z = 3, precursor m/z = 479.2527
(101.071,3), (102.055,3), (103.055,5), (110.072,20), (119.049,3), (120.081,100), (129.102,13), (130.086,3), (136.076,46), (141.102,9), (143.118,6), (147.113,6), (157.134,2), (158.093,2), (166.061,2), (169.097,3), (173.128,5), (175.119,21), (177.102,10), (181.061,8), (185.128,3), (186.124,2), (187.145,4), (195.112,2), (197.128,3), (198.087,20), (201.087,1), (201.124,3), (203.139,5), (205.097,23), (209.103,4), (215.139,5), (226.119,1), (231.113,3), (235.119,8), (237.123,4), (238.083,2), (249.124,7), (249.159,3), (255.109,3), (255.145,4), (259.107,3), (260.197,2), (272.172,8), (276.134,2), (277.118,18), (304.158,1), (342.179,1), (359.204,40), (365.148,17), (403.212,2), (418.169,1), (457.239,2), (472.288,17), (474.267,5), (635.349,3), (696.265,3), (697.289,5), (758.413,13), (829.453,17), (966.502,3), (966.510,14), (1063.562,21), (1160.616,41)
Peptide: FGAPPHAGGGIGLER
Probability: 0.99
Formula: C64H98N20O18
Theoretical neutral mass: 1434.7368 Da
Precursor error: -0.4 ppm
Share of listed intensity explained: 52%
Backbone bonds with an ion: 9 of 14
From protein: Aspartate--tRNA ligase, cytoplasmic (Dars1, Q922B2)
Organism: Mus musculus
Measured neutral mass: 1434.736 Da
Peak annotations: [(102.055, "Imm-E"), (110.072, "Imm-H"), (120.081, "Imm-F"), (141.102, "int(AP-CO)"), (158.093, "y1-NH3"), (169.097, "int(AP)"), (175.119, "y1"), (177.102, "a2"), (195.112, "int(PP)"), (205.097, "b2"), (209.103, "int(HA)"), (226.119, "int(GAP)"), (235.119, "int(PH)"), (276.134, "b3"), (304.158, "y2"), (403.212, "int(APPH)"), (457.239, "y4-NH3"), (474.267, "y4"), (758.413, "y8"), (829.453, "y9"), (966.510, "y10"), (1063.562, "y11"), (1160.616, "y12")]

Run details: This one is from Mus musculus. Conditions of this sample: strain: NOD; material: pancreatic islets. Digestion: trypsin. The mass spectrometer was timsTOF. The peak lists were processed by MaxQuant, which moves fragments of known charge to their 1+ m/z.